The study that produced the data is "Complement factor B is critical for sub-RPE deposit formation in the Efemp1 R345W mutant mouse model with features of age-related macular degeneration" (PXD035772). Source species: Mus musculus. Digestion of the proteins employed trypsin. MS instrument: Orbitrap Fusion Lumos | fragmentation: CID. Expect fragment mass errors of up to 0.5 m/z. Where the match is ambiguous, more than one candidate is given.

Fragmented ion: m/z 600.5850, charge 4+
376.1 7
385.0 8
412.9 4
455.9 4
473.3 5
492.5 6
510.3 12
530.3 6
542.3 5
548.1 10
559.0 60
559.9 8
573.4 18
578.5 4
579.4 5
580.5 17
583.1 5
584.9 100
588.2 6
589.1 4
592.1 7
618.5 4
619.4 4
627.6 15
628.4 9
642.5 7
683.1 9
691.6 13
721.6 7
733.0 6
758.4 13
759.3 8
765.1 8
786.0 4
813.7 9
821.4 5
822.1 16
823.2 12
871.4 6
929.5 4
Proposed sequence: [+229.1629]-TLEGQLM[+15.9949]QHPGLGIPRPGPR - high
Formula: C102[13C]4H176N31[15N]O29S
Mass error: +0.1 ppm
Intensity explained: 37%
Bond coverage: 6 of 19
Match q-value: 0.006
Protein match: Unconventional myosin-XVIIIa (Myo18a, Q9JMH9)
Organism: Mus musculus
Observed mass: 2398.311 Da
What each peak is: 510.3 [y10(2+) or y14(3+)]; 548.1 [y15(3+)]; 559.0 [y11(2+)]; 573.4 [b3]; 627.6 [y12(2+)]; 691.6 [y13(2+)]; 758.4 [b5]; 759.3 [b5+i]; 765.1 [y14(2+)]; 821.4 [y15(2+)]; 871.4 [b6]